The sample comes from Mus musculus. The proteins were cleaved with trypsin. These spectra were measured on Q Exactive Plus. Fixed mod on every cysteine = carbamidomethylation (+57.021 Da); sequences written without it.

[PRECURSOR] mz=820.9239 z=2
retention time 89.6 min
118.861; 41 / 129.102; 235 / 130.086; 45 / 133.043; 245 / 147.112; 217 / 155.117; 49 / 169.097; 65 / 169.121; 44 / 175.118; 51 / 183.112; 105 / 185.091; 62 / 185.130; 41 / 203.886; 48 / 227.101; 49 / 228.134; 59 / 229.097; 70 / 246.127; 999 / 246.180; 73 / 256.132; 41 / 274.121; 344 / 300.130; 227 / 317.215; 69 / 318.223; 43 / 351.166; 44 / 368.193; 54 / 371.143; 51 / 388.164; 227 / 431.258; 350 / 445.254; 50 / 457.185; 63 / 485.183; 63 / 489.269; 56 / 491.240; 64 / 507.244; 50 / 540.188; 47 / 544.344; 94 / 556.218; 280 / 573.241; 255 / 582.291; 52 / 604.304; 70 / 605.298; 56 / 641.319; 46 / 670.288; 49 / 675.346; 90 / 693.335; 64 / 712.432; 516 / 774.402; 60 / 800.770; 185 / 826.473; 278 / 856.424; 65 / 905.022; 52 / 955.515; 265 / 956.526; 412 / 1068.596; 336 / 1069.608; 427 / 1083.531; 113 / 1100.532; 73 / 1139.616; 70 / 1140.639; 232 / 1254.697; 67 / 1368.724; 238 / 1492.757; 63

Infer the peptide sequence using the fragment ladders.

The precursor's neutral mass is 1639.833 Da, given m/z 820.9239 and charge 2+.

The y-ion series, read from the C-terminus, with a start of 19.018 (water plus a proton):
y1 147.112: +128.094 = K
y2 246.180: +99.068 = V
y3 317.215: +71.035 = A
y4 431.258: +114.043 = N
y5 544.344: +113.086 = L/I
y7 712.432: +168.088 = possibly A + P
y8 826.473: +114.041 = N
y9 955.515: +129.042 = E
y10 1068.596: +113.081 = L/I
MH+ minus the last y ion: 572.24 = a stretch that the mass alone does not identify

From the N-terminus, the b series, with one proton (1.007) as its origin:
b2 274.121: +273.114 = possibly C(+57.02) + L/I, or S + W
b3 388.164: +114.043 = N
b5 573.241: +185.077 = possibly A + N, or G + Q

The steps fix [273.114]N[185.077]LEN[168.088]LNAVK, where a mass stands for residues that they leave open. Any L could be I.

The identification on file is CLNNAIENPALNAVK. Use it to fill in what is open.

C[Carbamidomethyl]L weighs 273.115, for the gap of 273.114.
NA weighs 185.080, for the gap of 185.077.
PA weighs 168.090, for the gap of 168.088.
Whole peptide: calculated 1639.835 Da, measured 1639.833.

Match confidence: secure
Fragment ions: {"246.127": "a2", "712.432": "y7", "1069.608": "y10 13C", "431.258": "y4", "274.121": "b2", "1068.596": "y10", "556.218": "b5-NH3", "826.473": "y8", "955.515": "y9", "573.241": "b5", "133.043": "a1", "129.102": "y1-H2O", "300.130": "int. NNA", "388.164": "b3", "147.112": "y1", "544.344": "y5", "246.180": "y2", "317.215": "y3", "169.097": "int. PA", "485.183": "b4-NH3", "228.134": "int. LN", "371.143": "b3-NH3", "130.086": "y1-NH3"}